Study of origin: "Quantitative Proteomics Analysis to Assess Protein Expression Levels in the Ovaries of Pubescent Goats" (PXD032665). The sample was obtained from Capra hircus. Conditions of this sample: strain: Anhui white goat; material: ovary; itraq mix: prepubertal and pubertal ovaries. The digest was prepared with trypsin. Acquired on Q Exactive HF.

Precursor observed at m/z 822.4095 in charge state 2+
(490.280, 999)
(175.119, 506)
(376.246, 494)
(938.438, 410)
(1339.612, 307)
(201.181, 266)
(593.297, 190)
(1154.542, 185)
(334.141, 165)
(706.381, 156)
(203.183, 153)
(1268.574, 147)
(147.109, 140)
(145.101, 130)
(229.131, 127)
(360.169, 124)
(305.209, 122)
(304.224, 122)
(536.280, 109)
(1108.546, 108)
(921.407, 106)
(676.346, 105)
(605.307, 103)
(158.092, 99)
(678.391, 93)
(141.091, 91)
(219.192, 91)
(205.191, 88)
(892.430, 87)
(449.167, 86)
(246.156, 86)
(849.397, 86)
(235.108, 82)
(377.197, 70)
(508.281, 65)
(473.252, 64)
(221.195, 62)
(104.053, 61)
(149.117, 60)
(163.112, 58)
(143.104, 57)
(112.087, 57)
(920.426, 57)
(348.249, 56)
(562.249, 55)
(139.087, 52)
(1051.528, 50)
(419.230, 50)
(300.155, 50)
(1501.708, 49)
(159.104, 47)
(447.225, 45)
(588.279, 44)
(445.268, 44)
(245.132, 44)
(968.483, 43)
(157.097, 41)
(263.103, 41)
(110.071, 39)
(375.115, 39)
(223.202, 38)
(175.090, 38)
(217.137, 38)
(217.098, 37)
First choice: [+304.2054]-AC[+57.0215]GLN[+0.9840]FADLMAR 0.75
Precursor neutral mass: 1642.804 Da
Assignments: 175.119: y1 | 246.156: y2 | 377.197: y3 | 490.280: y4 | 605.307: y5 | 676.346: y6 | 938.438: y8 | 1051.528: y9 | 1108.546: y10 | 1268.574: y11 | 376.246: b1 | 536.280: b2 | 593.297: b3 | 706.381: b4 | 968.483: b6 | 1154.542: b8 | 158.092: y1-NH3 | 229.131: y2-NH3 | 360.169: y3-NH3 | 473.252: y4-NH3 | 588.279: y5-NH3 | 920.426: y8-H2O | 921.407: y8-NH3 | 508.281: a2 | 678.391: a4 | 217.137: internal-LM-CO | 235.108: internal-N[+0.9840]F-CO | 245.132: internal-LM | 263.103: internal-N[+0.9840]F | 300.155: internal-ADL | 334.141: internal-N[+0.9840]FA | 447.225: internal-LN[+0.9840]FA | 449.167: internal-N[+0.9840]FAD | 104.053: Imm-M | 112.087: Imm-R-NH3